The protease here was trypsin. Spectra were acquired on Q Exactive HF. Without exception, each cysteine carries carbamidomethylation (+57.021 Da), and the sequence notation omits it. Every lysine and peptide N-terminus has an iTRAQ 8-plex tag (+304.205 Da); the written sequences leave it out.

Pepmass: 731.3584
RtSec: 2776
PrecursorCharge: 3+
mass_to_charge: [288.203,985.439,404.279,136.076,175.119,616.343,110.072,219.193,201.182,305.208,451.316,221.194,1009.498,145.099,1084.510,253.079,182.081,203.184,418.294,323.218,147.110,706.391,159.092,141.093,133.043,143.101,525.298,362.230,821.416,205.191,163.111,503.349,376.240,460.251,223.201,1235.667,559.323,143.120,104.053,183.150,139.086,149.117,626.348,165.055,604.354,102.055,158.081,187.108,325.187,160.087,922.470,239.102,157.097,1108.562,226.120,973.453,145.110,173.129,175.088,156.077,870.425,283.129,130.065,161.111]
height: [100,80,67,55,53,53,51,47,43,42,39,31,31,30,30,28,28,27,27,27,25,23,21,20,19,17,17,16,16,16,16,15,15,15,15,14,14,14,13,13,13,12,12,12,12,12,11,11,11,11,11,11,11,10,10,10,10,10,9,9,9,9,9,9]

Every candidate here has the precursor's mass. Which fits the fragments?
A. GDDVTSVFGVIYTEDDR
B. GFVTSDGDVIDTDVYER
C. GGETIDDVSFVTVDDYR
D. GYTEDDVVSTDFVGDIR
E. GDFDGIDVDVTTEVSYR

Pick D, GYTEDDVVSTDFVGDIR. The b and y ion matches total 2 for A, 2 for B, 2 for C, 15 for D and 2 for E.

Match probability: 0.99
Assignments:
288.203	y2
985.439	b6
136.076	imm Y
175.119	y1
1009.498	y9
1084.510	b7
706.391	y6
525.298	b2
362.230	b1
821.416	y7
460.251	y4
559.323	y5
626.348	b3
102.055	imm E
922.470	y8
1108.562	y10
870.425	b5